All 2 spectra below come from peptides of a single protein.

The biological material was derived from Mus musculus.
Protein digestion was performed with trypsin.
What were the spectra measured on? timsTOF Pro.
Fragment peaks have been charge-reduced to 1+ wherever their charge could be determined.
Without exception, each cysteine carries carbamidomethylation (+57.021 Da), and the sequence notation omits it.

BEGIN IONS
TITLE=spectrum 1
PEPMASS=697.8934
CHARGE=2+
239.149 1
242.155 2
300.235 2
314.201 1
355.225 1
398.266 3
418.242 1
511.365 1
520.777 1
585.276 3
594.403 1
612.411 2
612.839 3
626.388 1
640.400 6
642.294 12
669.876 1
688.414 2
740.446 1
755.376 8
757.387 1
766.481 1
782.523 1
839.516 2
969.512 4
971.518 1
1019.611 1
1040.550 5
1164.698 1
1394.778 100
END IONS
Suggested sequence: GLALAK(+86.04)LGHASDR
Assignment confidence: 90%
Fragment assignments: {"1394.778": "precursor", "642.294": "y6", "755.376": "y7", "640.400": "b6", "1040.550": "y9", "969.512": "y8", "585.276": "y5", "612.839": "y11^2+", "612.411": "a6", "520.777": "y9^2+"}

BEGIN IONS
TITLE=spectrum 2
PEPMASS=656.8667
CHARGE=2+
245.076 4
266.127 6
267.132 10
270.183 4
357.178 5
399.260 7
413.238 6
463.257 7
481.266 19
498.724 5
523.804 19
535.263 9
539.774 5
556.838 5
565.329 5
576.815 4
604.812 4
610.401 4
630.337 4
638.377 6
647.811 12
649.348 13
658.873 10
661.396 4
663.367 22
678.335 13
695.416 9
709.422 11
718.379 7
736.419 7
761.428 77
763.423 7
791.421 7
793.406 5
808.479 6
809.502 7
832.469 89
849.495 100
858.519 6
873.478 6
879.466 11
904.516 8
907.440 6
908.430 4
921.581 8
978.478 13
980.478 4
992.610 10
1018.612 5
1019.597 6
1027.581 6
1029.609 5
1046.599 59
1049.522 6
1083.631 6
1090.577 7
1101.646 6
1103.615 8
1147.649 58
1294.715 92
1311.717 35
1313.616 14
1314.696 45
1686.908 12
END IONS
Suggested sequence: HQPTAIIAK(+86.04)TF
Assignment confidence: 90%
Fragment assignments: {"832.469": "b8", "761.428": "b7", "1046.599": "b9", "1147.649": "b10", "523.804": "b9^2+", "481.266": "y3", "267.132": "y2", "535.263": "b5", "399.260": "int IAK(+86.04)", "463.257": "y3-18", "266.127": "b2", "630.337": "b6-18"}

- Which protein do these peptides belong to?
  Transketolase (Tkt, P40142).

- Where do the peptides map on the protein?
  HQPTAIIAKTF (233-243), GLALAKLGHASDR (322-334).

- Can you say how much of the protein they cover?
  They cover 4% of the protein, 24 of its 623 residues.